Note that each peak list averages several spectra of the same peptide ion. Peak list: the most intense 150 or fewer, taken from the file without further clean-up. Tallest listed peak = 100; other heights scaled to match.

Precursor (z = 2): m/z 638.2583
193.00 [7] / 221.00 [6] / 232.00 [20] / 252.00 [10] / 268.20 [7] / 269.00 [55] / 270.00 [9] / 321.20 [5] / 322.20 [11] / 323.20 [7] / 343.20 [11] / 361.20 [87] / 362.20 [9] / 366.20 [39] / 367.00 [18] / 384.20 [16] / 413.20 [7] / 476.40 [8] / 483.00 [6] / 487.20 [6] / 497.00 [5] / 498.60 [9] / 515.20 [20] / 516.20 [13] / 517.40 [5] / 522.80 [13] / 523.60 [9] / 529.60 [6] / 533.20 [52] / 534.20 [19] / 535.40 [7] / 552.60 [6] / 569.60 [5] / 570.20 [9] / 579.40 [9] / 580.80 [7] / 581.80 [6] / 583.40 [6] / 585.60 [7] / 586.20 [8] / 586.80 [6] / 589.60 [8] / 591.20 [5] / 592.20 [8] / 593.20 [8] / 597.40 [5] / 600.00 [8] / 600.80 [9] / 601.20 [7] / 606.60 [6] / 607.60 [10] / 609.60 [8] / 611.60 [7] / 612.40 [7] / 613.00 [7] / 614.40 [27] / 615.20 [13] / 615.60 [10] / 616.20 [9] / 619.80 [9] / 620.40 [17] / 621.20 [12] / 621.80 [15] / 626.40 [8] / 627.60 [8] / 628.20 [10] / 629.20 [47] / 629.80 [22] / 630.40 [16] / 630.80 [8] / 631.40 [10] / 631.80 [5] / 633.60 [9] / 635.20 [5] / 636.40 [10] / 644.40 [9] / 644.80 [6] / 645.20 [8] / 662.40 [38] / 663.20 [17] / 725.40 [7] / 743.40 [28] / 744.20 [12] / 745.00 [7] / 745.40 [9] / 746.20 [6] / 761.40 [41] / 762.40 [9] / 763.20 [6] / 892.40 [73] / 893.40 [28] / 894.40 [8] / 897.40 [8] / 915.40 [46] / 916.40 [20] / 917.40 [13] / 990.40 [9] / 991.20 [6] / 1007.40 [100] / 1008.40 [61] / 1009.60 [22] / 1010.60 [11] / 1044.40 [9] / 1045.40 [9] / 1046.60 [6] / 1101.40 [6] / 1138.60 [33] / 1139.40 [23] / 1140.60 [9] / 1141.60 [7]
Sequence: HMDMVEGDEGR
ID confidence: very high
PTMs: none; Theoretical neutral mass: 1274.5020 Da; Explained intensity: 58%; Bond coverage: 10 of 10
Marked peaks:
232.00 → y2
361.20 → y3
476.40 → y4
533.20 → y5
662.40 → y6
761.40 → y7
892.40 → y8
1007.40 → y9
1138.60 → y10
269.00 → b2
384.20 → b3
515.20 → b4
614.40 → b5
743.40 → b6
915.40 → b8
1044.40 → b9
1101.40 → b10
343.20 → y3-H2O
990.40 → y9-NH3
366.20 → b3-H2O
725.40 → b6-H2O
897.40 → b8-H2O
487.20 → a4
629.20 → precursor-H2O²⁺
362.20 → y3 isotope
534.20 → y5 isotope
762.40 → y7 isotope
893.40 → y8 isotope
916.40 → b8 isotope
1008.40 → y9 isotope
1139.40 → y10 isotope

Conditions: Source species: Danio rerio. Dissociation method: CID. Fragment tolerance: 0.5 m/z.